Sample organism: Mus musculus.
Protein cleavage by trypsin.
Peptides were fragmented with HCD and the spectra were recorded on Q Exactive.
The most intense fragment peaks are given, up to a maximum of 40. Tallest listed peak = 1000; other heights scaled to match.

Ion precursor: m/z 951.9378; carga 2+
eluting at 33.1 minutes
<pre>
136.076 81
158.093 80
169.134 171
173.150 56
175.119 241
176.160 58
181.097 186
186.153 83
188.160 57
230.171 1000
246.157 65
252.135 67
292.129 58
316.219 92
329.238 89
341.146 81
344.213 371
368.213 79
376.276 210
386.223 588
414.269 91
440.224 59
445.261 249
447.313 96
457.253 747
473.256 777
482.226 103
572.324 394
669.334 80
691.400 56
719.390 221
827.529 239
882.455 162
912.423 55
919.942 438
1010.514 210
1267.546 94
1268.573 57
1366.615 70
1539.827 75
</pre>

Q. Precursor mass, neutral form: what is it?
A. 1901.861 Da, calculated as (m/z − 1.00728) × 2.

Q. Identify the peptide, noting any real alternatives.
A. (+229.16)-NEVFYQC(+57.02)PDQM(+15.99)AR (0.99)

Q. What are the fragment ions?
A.
Y immonium	136.076
y1-NH3	158.093
y1	175.119
tag ion	230.171
y2	246.157
a1	316.219
int. PDQ	341.146
b1	344.213
a2	445.261
y4-CH4SO	457.253
b2	473.256
b3	572.324
y6-CH4SO	669.334
a4	691.400
b4	719.390
b5	882.455
precursor-CH4SO 2+	919.942
b6	1010.514
y10-CH4SO	1267.546
y11-CH4SO	1366.615

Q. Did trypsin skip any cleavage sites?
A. No missed sites.

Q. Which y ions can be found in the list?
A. y1 and y2.

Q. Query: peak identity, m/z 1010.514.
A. m/z 1010.514 is due to b6, that is, the first 6 residues (NEVFYQ), charge 1+.

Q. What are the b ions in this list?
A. b1, b2, b3, b4, b5 and b6.